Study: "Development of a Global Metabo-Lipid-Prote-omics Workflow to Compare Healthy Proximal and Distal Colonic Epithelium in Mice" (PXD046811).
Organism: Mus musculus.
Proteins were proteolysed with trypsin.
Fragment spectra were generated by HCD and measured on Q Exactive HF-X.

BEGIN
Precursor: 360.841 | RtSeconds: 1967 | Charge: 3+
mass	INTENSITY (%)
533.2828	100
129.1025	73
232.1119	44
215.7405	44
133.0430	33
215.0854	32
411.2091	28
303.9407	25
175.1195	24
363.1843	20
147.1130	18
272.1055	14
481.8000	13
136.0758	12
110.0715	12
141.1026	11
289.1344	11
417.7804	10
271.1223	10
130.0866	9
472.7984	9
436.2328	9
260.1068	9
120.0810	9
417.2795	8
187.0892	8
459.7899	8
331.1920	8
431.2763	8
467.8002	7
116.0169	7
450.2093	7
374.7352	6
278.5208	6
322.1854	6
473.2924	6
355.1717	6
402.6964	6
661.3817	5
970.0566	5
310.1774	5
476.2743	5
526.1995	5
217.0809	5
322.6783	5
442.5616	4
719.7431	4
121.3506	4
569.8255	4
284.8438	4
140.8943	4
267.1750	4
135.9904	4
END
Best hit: C[Carbamidomethyl]VC[Carbamidomethyl]KPNFR
Confidence: 99%
Mods: carbamidomethylation on C1 and carbamidomethylation on C3
Formula: C45H73N15O12S2
Calculated mass: 1079.5005 Da
Bonds covered: 6 of 7
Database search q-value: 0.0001
Species: Mus musculus
Observed mass: 1079.501 Da
Fragment ions: 175.12 (y1), 322.19 (y2), 436.23 (y3), 533.28 (y4), 661.38 (y5), 331.19 (y5^2), 411.21 (y6^2), 260.11 (b2), 322.68 (y5-NH3^2), 402.70 (y6-NH3^2), 133.04 (a1), 232.11 (a2), 355.17 (p-NH3^3), 120.08 (immonium F)